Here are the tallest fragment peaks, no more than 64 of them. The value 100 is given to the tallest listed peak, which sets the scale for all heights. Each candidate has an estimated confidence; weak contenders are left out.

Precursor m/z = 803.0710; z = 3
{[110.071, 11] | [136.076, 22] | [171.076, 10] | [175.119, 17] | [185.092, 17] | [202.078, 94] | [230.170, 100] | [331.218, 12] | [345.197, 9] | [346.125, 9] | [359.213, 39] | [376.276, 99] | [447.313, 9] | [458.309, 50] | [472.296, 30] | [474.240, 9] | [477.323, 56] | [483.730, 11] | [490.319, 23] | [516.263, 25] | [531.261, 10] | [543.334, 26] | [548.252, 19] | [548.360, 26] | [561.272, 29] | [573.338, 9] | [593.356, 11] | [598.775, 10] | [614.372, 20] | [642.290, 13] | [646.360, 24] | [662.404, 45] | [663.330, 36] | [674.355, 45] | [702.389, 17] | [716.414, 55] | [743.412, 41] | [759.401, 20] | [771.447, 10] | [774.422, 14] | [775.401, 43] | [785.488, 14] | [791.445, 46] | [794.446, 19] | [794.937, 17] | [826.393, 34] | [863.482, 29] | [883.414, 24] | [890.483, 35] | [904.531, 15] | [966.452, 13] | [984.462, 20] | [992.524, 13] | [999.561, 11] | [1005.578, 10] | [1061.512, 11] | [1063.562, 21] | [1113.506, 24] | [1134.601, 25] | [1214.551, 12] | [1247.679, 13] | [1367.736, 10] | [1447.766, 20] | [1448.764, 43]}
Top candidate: [+229.1629]-NGDFYGTETSTTLENATK[+229.1629]
Estimated confidence: 99%
Elemental formula: C98[13C]8H165N23[15N]2O38 | Calculated monoisotopic mass: 2406.1956 Da | Matched intensity: 38% | Precursor neutral mass: 2406.191 Da | Cleavage: one end was not made by the enzyme | Stretches of unproven order: N1-D3, S10-T11
Annotation: 230.170 = cleaved tag, 376.276 = y1, 477.323 = y2, 791.445 = y5, 662.404 = y4, 663.330 = b4, 826.393 = b5, 548.360 = y3, 516.263 = b3, 883.414 = b6, 1113.506 = b8, 136.076 = Y immonium, 984.462 = b7, 904.531 = y6, 774.422 = y5-NH3, 966.452 = b7-H2O, 1214.551 = b9, 1005.578 = y7

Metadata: The sample was obtained from Chryseobacterium sp. P567. Sample conditions: strain: WX1; material: cells; time: 24 h; medium: doxycycline degradation medium. The proteins were cleaved with trypsin. Instrument = Orbitrap Exploris 480; fragmentation = HCD.